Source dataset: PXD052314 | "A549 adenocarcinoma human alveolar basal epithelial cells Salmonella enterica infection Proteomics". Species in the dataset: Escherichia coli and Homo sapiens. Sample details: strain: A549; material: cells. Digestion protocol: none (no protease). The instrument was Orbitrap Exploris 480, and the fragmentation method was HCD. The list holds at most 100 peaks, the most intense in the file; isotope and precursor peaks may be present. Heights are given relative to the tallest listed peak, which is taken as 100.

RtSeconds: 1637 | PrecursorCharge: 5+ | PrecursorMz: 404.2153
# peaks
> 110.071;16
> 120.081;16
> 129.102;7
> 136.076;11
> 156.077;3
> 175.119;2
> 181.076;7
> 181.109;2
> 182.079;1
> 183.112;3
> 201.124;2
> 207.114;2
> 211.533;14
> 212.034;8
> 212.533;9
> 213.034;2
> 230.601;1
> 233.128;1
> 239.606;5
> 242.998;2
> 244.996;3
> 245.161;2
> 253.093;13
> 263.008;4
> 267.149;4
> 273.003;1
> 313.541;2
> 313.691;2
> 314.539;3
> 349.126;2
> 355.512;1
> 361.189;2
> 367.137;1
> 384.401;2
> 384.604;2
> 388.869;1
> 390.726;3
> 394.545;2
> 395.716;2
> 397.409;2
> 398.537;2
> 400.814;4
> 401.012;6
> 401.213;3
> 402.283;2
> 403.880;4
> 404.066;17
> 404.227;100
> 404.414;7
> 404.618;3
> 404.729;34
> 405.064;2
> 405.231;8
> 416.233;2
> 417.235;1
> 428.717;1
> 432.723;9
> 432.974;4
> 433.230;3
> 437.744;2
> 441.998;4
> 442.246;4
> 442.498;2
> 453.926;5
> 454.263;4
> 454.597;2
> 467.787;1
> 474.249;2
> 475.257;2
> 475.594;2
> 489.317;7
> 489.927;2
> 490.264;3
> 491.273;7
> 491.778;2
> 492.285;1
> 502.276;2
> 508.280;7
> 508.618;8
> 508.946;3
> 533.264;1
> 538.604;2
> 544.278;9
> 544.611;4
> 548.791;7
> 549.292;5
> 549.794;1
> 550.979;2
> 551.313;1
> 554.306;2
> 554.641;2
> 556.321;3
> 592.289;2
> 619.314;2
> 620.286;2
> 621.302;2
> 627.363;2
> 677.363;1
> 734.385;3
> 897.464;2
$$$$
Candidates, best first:
1. HDNKYIRYFPGHSKRV | 0.99
PTMs: none
Matched intensity: 24%
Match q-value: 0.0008
From protein: WD repeat-containing protein 82 (WDR82, Q6UXN9)
Residues: 95-110
Residues whose order the peaks leave open: H1-D2, R7-F9, P10-G11, K14-V16
Assigned peaks:
- 110.071: H immonium
- 120.081: F immonium
- 136.076: Y immonium
- 239.606: b4-17(2+)
- 245.161: y4(2+)
- 253.093: b2
- 313.691: y5(2+)
- 349.126: b3-18
- 367.137: b3
- 390.726: y7(2+)
- 400.814: p-17(5+)
- 401.012: p-17(5+) 13C
- 401.213: p-17(5+) 13C2
- 402.283: y3
- 416.233: y10(3+)
- 453.926: y11(3+)
- 454.263: y11(3+) 13C
- 454.597: y11(3+) 13C2
- 489.317: y4
- 508.280: y12(3+)
- 508.618: y12(3+) 13C
- 550.979: y13(3+)
- 551.313: y13(3+) 13C
- 619.314: b9(2+)